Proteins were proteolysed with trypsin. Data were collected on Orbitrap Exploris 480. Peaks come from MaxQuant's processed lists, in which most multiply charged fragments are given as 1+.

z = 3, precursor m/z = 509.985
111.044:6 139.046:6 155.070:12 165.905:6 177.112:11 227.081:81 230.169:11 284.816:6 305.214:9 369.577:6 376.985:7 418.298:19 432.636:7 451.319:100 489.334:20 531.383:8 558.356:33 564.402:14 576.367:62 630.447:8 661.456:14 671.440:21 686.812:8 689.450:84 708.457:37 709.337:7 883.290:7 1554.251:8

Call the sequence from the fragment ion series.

Precursor: m/z 509.985; charge: 3+; neutral mass: 1526.933 Da.

y series | from C-terminus | start H2O + H+ (19.018):
y1 451.319: +432.301 = K(+304.21)
y2 564.402: +113.083 = L/I
y4 708.457: +144.055 = a mass that would fit G + S
From the final y ion to the full peptide (MH+): 819.48 = unidentified residues

From a start of one proton (1.007), the b ions read from the N-terminal end:
b1 418.298: +417.291 = L/I with the terminal +304.21
b2 489.334: +71.036 = A
b3 576.367: +87.033 = S
b4 689.450: +113.083 = L/I

Joining the ladders at b 689.450 and y 708.457: 131.04 = M

From these steps alone: (tmtpro)-LASLM[144.055 Da]LK(tmtpro). L = Leu or Ile.

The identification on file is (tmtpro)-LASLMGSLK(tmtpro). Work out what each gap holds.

144.055: GS, 144.053 by calculation
Total: 1526.935 Da calculated, 1526.933 Da from the precursor.

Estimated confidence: 0.99
Peaks accounted for:
y(1)	451.319
y(2)	564.402
y(4)	708.457
b(1)	418.298
b(2)	489.334
b(3)	576.367
b(4)	689.450
b(3)-18	558.356
b(4)-18	671.440
a(4)	661.456
whole tag	305.214